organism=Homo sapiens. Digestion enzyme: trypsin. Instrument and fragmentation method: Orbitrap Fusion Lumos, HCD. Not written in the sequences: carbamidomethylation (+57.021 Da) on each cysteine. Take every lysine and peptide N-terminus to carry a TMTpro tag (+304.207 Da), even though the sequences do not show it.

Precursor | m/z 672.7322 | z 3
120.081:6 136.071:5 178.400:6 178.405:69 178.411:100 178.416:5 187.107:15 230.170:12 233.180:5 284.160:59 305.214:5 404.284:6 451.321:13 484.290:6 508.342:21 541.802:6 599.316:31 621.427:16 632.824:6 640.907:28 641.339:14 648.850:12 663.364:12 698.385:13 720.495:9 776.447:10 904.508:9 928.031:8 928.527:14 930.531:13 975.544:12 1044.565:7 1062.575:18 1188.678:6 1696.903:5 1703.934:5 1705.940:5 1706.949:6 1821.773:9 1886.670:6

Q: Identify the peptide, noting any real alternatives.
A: KDDDDVVIGK
Confidence: high, 99%

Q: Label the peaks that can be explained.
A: y1 = 451.321, y2 = 508.342, y3 = 621.427, y4 = 720.495, b3++ = 484.290, b4++ = 541.802, b5++ = 599.316, b6++ = 648.850, b7++ = 698.385, whole tag = 305.214

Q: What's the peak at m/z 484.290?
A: m/z 484.290 represents b3++, namely the first 3 residues (KDD), charge 2+.

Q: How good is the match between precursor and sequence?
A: The theoretical m/z is 672.7313, which gives an error of +1.3 ppm.